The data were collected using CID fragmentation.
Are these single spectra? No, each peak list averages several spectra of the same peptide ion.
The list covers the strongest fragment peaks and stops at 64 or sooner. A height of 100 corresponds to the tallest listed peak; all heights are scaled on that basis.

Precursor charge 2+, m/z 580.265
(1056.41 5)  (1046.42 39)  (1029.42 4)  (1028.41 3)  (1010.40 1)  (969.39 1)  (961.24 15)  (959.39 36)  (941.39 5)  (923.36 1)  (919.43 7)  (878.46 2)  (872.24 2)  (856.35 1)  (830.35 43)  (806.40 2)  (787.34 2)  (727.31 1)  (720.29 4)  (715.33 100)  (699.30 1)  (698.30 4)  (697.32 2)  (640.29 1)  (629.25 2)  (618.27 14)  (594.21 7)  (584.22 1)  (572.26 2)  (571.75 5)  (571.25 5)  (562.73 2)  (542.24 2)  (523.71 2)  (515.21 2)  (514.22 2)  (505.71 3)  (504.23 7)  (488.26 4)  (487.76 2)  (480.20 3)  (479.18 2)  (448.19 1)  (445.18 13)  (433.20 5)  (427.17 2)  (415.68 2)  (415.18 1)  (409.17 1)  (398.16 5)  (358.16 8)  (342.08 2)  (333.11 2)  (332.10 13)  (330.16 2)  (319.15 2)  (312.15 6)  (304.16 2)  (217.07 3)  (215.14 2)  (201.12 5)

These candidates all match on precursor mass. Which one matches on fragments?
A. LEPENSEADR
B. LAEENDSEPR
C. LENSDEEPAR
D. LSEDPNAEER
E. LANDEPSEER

D

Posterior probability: 99%
Fragment annotation: y6 715.33; y7 830.35; y9 1046.42; y8 959.39; y5 618.27; b4 445.18; int SED 332.10; y6++ 358.16; y4 504.23; b3-H2O 312.15; precursor-NH3++ 571.75; b2 201.12; precursor-H2O++ 571.25; y3 433.20; y8-H2O 941.39; int DPNA 398.16; y6-NH3 698.30; y9-H2O 13C 1029.42; y8++ 480.20; y9-H2O 1028.41; int SE 217.07; y9++ 523.71; y2 304.16; b3 330.16; y7++ 415.68; b4-H2O 427.17; y9-NH3++ 515.21; b5 542.24; y6-H2O 697.32; y3-H2O 415.18; b8 856.35; b7 727.31; y6-NH3 13C 699.30